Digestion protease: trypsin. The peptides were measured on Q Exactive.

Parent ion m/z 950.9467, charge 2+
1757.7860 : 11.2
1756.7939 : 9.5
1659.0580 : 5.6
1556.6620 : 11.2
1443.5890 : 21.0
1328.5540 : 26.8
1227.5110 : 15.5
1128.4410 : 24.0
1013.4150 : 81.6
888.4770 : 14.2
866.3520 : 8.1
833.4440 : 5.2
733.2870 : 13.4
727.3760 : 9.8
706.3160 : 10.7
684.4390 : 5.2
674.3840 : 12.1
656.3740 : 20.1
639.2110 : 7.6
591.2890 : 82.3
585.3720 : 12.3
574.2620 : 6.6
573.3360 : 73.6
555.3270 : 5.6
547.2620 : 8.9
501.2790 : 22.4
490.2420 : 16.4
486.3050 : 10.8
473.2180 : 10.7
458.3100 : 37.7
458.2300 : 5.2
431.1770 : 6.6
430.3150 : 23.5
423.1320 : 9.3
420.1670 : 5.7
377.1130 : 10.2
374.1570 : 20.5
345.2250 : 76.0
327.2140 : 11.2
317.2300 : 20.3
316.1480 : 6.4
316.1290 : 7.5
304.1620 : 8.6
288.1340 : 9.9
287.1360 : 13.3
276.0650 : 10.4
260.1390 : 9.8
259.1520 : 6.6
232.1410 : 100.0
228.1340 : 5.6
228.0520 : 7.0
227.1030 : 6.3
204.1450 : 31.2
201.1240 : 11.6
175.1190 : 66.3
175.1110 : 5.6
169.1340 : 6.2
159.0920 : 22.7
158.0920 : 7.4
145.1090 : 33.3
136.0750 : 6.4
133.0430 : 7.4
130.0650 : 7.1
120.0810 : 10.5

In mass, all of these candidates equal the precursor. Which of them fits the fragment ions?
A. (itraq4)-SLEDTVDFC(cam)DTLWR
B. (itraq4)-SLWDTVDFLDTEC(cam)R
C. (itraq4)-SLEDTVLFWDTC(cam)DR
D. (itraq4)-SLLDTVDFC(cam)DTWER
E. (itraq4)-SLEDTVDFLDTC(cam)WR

The answer is D. How many b and y ions does each candidate match? 4 for A, 4 for B, 4 for C, 18 for D and 4 for E.

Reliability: confident, 99%
Ions assigned:
120.08: immonium F
133.04: immonium C(cam)
145.11: cleaved tag
158.09: y1-NH3
159.09: immonium W
175.12: y1
201.12: internal TV
204.15: a1
232.14: b1
260.14: internal TW-CO
276.07: internal C(cam)D
287.14: y2-NH3
288.13: internal TW
304.16: y2
316.13: internal WE
316.15: internal DTV
317.23: a2
327.21: b2-H2O
345.23: b2
377.11: internal C(cam)DT
423.13: internal DFC(cam)
430.32: a3
431.18: internal DTVD
458.31: b3
473.22: y3-NH3
490.24: y3
555.33: b4-H2O
573.34: b4
574.26: y4-NH3
591.29: y4
656.37: b5-H2O
674.38: b5
706.32: y5
866.35: y6
888.48: b7
1013.42: y7
1128.44: y8
1227.51: y9
1328.55: y10
1443.59: y11
1556.66: y12